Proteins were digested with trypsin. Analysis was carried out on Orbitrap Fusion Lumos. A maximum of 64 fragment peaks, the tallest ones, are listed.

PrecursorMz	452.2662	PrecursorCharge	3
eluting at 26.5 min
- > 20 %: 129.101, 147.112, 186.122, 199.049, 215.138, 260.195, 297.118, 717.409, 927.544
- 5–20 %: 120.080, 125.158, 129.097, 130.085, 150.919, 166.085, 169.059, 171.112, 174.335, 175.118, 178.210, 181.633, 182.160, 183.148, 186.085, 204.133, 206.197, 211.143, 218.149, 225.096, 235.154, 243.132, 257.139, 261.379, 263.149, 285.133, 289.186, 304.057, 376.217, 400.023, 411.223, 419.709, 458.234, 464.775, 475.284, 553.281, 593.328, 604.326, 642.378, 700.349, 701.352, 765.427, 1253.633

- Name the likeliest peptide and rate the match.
  IEGKPILEVSAAK - almost certain

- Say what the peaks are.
  129.101 y1-H2O; 130.085 y1-NH3; 147.112 y1; 215.138 a2; 218.149 y2; 243.132 b2; 289.186 y3; 376.217 y4; 411.223 b4-NH3; 475.284 y5; 604.326 y6; 717.409 y7; 927.544 y9

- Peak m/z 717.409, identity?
  The ion observed at m/z 717.409 is y7. It represents the last 7 residues (LEVSAAK), charge 1+.

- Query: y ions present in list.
  y1, y2, y3, y4, y5, y6, y7 and y9.

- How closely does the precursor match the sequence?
  Referenced to the computed m/z of 452.2695, the error is -7.4 ppm.